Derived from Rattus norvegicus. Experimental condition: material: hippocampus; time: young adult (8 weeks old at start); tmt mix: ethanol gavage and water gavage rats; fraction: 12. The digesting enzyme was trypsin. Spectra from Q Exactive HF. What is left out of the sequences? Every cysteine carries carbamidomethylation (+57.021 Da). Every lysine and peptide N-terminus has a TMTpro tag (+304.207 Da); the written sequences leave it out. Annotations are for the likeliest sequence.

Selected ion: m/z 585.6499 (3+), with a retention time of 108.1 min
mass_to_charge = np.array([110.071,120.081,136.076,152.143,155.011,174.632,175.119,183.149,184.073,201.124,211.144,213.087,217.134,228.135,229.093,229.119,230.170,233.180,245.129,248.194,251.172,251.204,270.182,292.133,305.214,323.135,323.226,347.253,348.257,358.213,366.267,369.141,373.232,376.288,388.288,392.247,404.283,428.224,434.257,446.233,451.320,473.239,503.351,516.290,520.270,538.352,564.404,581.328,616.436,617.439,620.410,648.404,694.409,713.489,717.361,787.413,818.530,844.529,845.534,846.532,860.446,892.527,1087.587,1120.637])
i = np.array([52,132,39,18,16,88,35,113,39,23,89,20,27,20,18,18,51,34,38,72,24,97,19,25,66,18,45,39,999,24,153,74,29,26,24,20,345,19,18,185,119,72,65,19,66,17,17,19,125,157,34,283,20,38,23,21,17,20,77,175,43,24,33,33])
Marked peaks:
- 292.13: y2
- 404.28: b1
- 648.40: b3
- 892.53: b5
- 1120.64: b7
- 376.29: a1
- 620.41: a3
- 120.08: imm(F)
- 305.21: intact tag
Suggested sequence: VPFPFLDIETCI (prob. 90%)
Precursor mass error: -0.4 ppm
Intensity explained: 21%
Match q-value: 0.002
Precursor neutral mass: 1753.928 Da